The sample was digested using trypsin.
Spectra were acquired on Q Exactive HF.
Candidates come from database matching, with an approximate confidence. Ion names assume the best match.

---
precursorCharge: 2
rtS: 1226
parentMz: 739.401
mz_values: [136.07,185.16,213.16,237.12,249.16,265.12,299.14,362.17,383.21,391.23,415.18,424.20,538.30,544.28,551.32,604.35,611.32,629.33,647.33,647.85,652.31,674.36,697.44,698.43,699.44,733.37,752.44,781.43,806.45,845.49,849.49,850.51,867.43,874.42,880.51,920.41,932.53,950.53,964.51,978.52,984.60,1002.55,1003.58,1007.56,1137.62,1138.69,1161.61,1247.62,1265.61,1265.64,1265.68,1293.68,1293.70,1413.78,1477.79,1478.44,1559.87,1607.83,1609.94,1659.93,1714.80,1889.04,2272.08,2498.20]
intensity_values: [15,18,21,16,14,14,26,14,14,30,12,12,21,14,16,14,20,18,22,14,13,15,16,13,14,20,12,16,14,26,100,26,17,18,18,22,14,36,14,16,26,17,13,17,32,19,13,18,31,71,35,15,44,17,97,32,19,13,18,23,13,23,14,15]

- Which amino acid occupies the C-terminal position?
  Lysine [K].

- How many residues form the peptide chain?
  Peptide length = 13 residues.

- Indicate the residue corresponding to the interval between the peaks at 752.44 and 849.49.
  The match is proline (P): gap 97.05, residue mass 97.05.

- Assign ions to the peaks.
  {"y7": 849.49, "precursor": 1477.79, "y11": 1265.64, "y8": 950.53, "y3": 391.23, "b2": 213.16, "y4": 538.30, "a2": 185.16, "y8-H2O": 932.53, "y6": 752.44}

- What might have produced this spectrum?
  #1 IVEDATPLTFPFK	almost certain, 99%

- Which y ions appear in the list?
  y3, y4, y6, y7, y8 and y11.

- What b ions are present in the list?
  b2.

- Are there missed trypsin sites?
  No.

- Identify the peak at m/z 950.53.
  What appears at m/z 950.53 is y8, namely the last 8 residues (TPLTFPFK), charge 1+.